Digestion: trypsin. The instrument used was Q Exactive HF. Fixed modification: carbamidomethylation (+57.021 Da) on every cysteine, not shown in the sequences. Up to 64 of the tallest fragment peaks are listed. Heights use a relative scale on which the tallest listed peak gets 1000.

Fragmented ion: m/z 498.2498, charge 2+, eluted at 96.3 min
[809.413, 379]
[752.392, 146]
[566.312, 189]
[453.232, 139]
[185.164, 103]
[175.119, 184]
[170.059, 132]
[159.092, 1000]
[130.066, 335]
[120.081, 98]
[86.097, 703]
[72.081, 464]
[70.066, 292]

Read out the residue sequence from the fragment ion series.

Precursor: m/z 498.2498; charge: 2+; neutral mass: 994.485 Da.

y series, C-terminal end first, starting from the mass of water plus a proton (19.018):
y1 175.119: +156.101 = R
y3 453.232: +278.113 = a gap that could be F + M
y4 566.312: +113.080 = L/I
y5 752.392: +186.080 = W
y6 809.413: +57.021 = G
The whole peptide (MH+) lies 186.08 above the last y ion, matching W

Combined: WGWL(278.113 Da)R. These steps give only the mass of each gap. I and L are not distinguished.

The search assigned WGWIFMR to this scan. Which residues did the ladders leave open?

Gap 278.113 -> FM (278.109)
Peptide mass: 994.485 Da (calculated).

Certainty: almost certain, 99%
Peak assignments: {"159.092": "immonium W", "86.097": "immonium L/I", "809.413": "y6", "566.312": "y4", "175.119": "y1", "752.392": "y5", "453.232": "y3", "120.081": "immonium F"}